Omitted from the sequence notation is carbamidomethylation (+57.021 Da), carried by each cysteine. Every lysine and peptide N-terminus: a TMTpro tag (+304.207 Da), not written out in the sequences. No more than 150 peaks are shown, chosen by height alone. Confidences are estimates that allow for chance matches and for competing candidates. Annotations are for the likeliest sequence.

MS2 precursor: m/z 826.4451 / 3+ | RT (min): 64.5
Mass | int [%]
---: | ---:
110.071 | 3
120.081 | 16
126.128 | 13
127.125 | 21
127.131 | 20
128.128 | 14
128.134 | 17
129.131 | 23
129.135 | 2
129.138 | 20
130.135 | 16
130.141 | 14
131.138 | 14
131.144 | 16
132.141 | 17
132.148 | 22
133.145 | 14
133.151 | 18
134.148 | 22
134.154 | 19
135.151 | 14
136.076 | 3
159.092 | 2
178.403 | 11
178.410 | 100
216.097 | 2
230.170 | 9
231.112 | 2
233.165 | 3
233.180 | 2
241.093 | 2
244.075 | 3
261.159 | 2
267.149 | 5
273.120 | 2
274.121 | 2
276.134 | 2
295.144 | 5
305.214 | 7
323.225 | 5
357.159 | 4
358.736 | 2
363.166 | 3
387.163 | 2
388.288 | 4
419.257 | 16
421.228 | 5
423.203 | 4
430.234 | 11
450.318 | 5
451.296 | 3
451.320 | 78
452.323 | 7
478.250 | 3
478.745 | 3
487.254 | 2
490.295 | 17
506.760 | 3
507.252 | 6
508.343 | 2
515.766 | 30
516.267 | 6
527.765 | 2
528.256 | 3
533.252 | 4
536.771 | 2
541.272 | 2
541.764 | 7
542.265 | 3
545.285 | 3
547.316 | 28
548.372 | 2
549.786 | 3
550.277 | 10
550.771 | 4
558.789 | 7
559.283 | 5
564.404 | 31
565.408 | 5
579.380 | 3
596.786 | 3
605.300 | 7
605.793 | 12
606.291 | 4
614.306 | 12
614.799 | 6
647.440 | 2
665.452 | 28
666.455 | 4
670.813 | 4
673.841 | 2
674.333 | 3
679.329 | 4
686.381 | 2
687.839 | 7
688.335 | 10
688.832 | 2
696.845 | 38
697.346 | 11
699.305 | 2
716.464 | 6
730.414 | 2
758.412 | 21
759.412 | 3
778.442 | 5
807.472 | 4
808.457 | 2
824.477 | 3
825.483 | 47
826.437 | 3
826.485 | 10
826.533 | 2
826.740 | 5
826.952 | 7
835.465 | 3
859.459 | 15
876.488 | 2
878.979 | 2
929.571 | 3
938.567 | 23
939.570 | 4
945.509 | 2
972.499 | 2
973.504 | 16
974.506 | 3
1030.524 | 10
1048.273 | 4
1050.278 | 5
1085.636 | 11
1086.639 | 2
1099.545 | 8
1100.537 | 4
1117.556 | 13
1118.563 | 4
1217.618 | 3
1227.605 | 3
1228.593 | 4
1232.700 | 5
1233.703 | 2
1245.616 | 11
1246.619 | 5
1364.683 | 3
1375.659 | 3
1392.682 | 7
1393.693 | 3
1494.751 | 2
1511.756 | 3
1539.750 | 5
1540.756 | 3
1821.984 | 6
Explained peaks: y1 at 451.320, y2 at 564.404, y3 at 665.452, y5 at 938.567, y6 at 1085.636, y7 at 1232.700, b1 at 419.257, b2 at 490.295, b3 at 547.316, b5 at 758.412, b6 at 859.459, b7 at 973.504, b8 at 1030.524, b9 at 1117.556, b10 at 1245.616, b11 at 1392.682, b12 at 1539.750, y3-H2O at 647.440, y4-H2O at 807.472, y4-NH3 at 808.457, b9-H2O at 1099.545, b10-H2O at 1227.605, b10-NH3 at 1228.593, b11-NH3 at 1375.659, a5 at 730.414, a7 at 945.509, a10 at 1217.618, a11 at 1364.683, a12 at 1511.756, p^3+ at 826.437, NT internal at 216.097, FI-CO internal at 233.165, FI internal at 261.159, FF-CO internal at 267.149, TNG internal at 273.120, IC internal at 274.121, QF internal at 276.134, FF internal at 295.144, SQF internal at 363.166, NTNG internal at 387.163, QFF internal at 423.203, imm. F at 120.081, intact tag at 305.214, tag reporter at 126.128, tag reporter at 127.125, tag reporter at 127.131, tag reporter at 128.128, tag reporter at 128.134, tag reporter at 129.131, tag reporter at 129.135, tag reporter at 129.138, tag reporter at 130.135, tag reporter at 130.141, tag reporter at 131.138, tag reporter at 131.144, tag reporter at 132.141, tag reporter at 132.148, tag reporter at 133.145, tag reporter at 133.151, tag reporter at 134.148, tag reporter at 134.154, tag reporter at 135.151, y1 isotope at 452.323, y2 isotope at 565.408, y3 isotope at 666.455, b5 isotope at 759.412, y5 isotope at 939.570, b7 isotope at 974.506, y6 isotope at 1086.639, b9 isotope at 1118.563, y7 isotope at 1233.703, b10 isotope at 1246.619, b11 isotope at 1393.693, b12 isotope at 1540.756
Leading candidate: NAGPNTNGSQFFICTIK (prob. 99%)
PTMs: only the fixed ones | Calculated monoisotopic mass: 2476.3030 Da | Bonds covered: 14 of 16 | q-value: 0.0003 | Neutral mass: 2476.313 Da | Cleavage: one end was not made by the enzyme

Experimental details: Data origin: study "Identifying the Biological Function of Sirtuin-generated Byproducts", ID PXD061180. Taxonomy: Homo sapiens. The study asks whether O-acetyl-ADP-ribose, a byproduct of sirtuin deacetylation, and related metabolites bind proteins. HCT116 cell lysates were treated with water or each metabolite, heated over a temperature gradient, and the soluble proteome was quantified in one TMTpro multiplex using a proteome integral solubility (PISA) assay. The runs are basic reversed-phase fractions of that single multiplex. The sample: strain: HCT116; material: cell lysate; extract: soluble fraction after 48-58 °C heat gradient; multiplexed treatments: water control, O-acetyl-ADP-ribose, ADP-ribose, nicotinamide, NAD, AMP (1 mM each). Proteins were subjected to digestion with trypsin. Fragmentation was carried out by HCD, with Orbitrap Fusion Lumos as the instrument.